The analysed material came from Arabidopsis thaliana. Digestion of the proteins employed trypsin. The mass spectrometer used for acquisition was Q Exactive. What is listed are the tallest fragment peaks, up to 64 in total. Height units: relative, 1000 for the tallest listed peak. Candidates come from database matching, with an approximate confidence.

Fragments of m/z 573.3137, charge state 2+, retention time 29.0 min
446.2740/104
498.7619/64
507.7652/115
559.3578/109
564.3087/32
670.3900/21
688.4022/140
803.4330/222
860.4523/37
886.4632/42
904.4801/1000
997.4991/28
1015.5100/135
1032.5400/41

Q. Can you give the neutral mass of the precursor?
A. That works out to 1144.613 Da: (m/z − 1.00728) × 2.

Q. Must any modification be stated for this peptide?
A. No, none.

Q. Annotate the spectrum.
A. y(4)+ = 446.27 | y(5)+ +L = 559.36 | y(6)+ +E = 688.40 | y(7)+ +D = 803.43 | y(8)+ +T = 904.48 | y(9)+ +Q = 1032.54 | y(6)-H2O+ = 670.39 | y(8)-H2O+ = 886.46 | y(9)-NH3+ = 1015.51 | y(9)-H2O++ = 507.77 | precursor-H2O++ = 564.31

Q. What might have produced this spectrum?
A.
1. LQTDELATVR, very strong